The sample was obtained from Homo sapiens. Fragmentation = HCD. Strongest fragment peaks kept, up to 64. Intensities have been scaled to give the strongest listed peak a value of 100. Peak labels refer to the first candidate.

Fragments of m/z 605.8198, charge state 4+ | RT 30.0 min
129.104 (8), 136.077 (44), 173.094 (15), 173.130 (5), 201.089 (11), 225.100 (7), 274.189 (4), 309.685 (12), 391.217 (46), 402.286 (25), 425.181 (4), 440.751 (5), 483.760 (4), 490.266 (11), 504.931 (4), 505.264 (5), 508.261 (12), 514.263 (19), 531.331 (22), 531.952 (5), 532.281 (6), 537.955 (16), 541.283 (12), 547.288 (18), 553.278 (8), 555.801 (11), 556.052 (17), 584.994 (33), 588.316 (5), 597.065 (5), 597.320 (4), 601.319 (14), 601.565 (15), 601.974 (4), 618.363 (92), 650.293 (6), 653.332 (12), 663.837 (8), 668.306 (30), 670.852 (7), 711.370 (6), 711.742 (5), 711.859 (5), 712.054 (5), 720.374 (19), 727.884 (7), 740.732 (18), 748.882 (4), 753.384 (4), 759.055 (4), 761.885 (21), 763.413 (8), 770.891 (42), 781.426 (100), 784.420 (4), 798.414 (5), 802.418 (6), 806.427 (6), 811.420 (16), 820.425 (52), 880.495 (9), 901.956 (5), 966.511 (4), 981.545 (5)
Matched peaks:
ion	m/z
y3	402.286
y4	531.331
y5	618.363
y5++	309.685
y6	781.426
y6++	391.217
y7	880.495
y7++	440.751
y8	981.545
y9++	555.801
y11++	663.837
y12++	727.884
y15+++	584.994
y19+++	740.732
b2	201.089
b4	425.181
b5	553.278
b6	668.306
b9	966.511
b9++	483.760
b13++	720.374
b14++	770.891
b14+++	514.263
b15++	820.425
b15+++	547.288
b16++	901.956
y1-H2O	129.104
y6-H2O	763.413
y10-H2O++	597.320
b6-H2O	650.293
b13-NH3++	711.859
b14-H2O++	761.885
b15-H2O++	811.420
a2	173.094
p-H2O++++	601.319
p-NH3++++	601.565
internal SH	225.100
imm Y	136.077
Putative peptide: AESHKDLGKKDTETVYSEVRK - high, 99%
Modifications: none; Intensity explained: 81%; Backbone bonds with an ion: 13 of 20; Source protein: Platelet endothelial cell adhesion molecule (PECAM1, P16284); Residues: 698-718; Protein's organism: Homo sapiens; Precursor neutral mass: 2419.250 Da